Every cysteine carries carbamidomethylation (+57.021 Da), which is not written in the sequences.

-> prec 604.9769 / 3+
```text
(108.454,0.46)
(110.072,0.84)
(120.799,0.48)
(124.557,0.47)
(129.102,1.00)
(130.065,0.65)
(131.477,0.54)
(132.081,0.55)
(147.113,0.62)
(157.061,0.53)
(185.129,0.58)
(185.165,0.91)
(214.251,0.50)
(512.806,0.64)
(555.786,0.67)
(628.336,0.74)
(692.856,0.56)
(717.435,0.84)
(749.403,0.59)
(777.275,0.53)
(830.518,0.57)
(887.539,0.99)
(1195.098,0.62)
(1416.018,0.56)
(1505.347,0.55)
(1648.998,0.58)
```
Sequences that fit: {"EWIECAHGIGGTRAKK": "99%"}
Theoretical neutral mass: 1811.9101 Da
Intensity explained: 45%
Source protein: NADH dehydrogenase [ubiquinone] iron-sulfur protein 5 (Ndufs5, Q99LY9)
Observed mass: 1811.909 Da
Order not fixed by the main ion series: E1-W2, C5-A6, G10-K15
Matched peaks: 147.11 -> y1, 717.44 -> y7, 830.52 -> y8, 887.54 -> y9, 512.81 -> y10 2+, 628.34 -> y12 2+, 692.86 -> y13 2+, 749.40 -> y14 2+, 129.10 -> y1-H2O, 110.07 -> H immonium

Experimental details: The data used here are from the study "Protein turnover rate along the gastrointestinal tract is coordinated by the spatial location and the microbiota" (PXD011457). The material is from Mus musculus. Sample conditions: fraction: SAX fraction pH 11. Proteins were cut into peptides with trypsin. Fragmentation by HCD.